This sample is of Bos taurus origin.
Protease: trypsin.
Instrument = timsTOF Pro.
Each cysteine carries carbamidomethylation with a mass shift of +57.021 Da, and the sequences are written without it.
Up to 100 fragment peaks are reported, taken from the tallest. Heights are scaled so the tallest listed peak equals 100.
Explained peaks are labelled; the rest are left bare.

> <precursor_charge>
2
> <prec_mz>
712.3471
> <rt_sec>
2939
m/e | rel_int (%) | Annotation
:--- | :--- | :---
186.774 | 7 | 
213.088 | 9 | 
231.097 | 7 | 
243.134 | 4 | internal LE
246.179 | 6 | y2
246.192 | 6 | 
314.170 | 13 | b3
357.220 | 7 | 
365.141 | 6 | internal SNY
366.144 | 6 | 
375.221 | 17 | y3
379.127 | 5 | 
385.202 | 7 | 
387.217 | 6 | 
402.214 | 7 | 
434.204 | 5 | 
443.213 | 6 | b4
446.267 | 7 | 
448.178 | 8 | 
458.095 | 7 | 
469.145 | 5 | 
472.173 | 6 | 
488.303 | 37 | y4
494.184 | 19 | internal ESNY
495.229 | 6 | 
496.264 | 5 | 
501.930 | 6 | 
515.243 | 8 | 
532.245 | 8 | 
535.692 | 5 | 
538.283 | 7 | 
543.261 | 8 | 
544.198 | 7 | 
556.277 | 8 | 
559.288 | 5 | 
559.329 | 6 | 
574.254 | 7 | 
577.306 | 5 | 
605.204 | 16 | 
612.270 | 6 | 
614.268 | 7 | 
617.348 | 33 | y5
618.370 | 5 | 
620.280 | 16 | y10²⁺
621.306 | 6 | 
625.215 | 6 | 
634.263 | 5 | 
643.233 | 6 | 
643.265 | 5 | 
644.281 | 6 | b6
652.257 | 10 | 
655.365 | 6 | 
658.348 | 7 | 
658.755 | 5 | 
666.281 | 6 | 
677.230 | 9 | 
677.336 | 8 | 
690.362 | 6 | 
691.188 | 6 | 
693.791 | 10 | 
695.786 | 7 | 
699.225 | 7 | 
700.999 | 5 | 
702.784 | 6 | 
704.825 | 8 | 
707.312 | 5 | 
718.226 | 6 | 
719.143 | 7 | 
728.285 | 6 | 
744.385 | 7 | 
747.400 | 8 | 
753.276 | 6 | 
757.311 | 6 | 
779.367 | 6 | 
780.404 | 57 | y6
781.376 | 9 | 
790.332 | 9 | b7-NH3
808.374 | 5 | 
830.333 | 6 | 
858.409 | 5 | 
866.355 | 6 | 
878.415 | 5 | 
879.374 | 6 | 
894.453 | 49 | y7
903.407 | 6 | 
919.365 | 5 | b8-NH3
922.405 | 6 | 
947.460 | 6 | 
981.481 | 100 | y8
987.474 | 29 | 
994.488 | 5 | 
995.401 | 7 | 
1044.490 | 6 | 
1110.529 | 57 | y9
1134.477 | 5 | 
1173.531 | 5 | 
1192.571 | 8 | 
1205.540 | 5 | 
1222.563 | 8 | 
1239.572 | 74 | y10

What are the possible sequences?
ALEESNYELEVK, probability 99%